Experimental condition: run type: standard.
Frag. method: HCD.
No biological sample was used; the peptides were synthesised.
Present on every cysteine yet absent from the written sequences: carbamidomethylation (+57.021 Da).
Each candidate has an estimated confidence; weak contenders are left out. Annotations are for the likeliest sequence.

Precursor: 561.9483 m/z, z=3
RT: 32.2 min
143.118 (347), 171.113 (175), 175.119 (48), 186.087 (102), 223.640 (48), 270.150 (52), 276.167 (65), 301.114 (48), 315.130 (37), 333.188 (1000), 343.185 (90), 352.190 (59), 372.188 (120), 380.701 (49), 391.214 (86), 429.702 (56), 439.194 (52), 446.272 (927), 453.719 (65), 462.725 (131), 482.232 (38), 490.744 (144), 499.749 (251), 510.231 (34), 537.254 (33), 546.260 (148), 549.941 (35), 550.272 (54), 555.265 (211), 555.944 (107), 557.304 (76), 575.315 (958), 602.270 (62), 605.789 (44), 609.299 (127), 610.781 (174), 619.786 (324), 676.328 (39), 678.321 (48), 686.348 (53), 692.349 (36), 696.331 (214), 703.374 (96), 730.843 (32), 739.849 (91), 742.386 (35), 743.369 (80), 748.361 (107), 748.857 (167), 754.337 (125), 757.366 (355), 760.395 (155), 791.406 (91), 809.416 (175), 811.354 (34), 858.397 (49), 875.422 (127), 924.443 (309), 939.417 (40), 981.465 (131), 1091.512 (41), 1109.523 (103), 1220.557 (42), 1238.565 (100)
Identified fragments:
y3	333.188
y5	575.315
y4	446.272
y14++	757.366
a2	143.118
b12++	619.786
b9	924.443
b7	696.331
b11++	555.265
b8	809.416
b2	171.113
b12-H2O++	610.781
y14-NH3++	748.857
y7	760.395
b11-H2O++	546.260
b10	981.465
b9++	462.725
b6	609.299
y8	875.422
y7-NH3++	372.188
p-H2O+++	555.944
y14-H2O++	748.361
b11	1109.523
internal GQ	186.087
b12	1238.565
y6	703.374
b8-H2O	791.406
y6-H2O++	343.185
y7-NH3	743.369
y5-H2O	557.304
y2	276.167
b9-H2O++	453.719
y6++	352.190
y8-NH3++	429.702
y6-NH3	686.348
internal SDHV	439.194
y7++	380.701
y8-NH3	858.397
y1	175.119
b7-H2O	678.321
internal DGQ	301.114
y4++	223.640
b12-H2O	1220.557
b11-H2O	1091.512
b13++	676.328
b10-H2O++	482.232
internal GQE	315.130
y7-H2O	742.386
b5	510.231
Best hit: GLSDHVSLDGQELGTR (prob. 99%)
Modified residues: none
Mass error: +0.4 ppm
Explained intensity: 88%
Bonds covered: 12 of 15
Neutral mass: 1682.823 Da
Order not shown by the fragments: G1-L2, S3-H5